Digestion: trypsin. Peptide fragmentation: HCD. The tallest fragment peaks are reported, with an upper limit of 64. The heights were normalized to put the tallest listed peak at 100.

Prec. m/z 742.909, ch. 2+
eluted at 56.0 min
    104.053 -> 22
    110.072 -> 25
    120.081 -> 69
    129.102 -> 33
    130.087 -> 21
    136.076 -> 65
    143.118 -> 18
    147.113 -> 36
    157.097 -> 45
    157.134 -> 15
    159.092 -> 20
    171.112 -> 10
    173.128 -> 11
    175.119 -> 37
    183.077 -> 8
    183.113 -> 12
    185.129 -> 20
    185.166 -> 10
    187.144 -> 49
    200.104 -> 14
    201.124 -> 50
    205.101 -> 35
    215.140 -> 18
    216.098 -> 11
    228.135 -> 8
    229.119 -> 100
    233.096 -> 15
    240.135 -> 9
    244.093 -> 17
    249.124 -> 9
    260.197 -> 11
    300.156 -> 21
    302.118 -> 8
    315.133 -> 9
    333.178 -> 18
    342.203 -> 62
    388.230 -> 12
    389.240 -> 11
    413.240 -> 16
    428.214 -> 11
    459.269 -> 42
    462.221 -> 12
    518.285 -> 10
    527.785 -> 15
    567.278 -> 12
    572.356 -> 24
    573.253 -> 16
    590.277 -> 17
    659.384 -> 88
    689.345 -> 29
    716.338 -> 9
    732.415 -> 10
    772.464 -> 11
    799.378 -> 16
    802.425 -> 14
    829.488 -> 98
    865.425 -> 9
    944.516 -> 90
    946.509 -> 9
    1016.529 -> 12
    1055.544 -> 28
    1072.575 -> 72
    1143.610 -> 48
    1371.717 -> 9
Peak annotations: 175.119 [y1 +R] | 388.230 [y3 +NV] | 459.269 [y4 +A] | 572.356 [y5 +I] | 659.384 [y6 +S] | 772.464 [y7 +L] | 829.488 [y8 +G] | 944.516 [y9 +D] | 1072.575 [y10 +Q] | 1143.610 [y11 +A] | 1371.717 [y13 +DL] | 229.119 [b2 +ID] | 342.203 [b3 +L] | 413.240 [b4 +A] | 1055.544 [y10-NH3] | 527.785 [y10-H2O^2+] | 201.124 [a2] | 143.118 [internal GL-CO] | 157.134 [internal LA-CO] | 171.112 [internal GL] | 185.129 [internal LA] | 200.104 [internal AQ] | 216.098 [internal QD-CO] | 244.093 [internal QD] | 300.156 [internal DLA] | 315.133 [internal AQD] | 428.214 [internal DLAQ]
Ranked matches:
* IDLAQDGLSIANVR (very high)
Theoretical neutral mass: 1483.7995 Da
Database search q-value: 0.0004
Order not fixed by the main ion series: N12-V13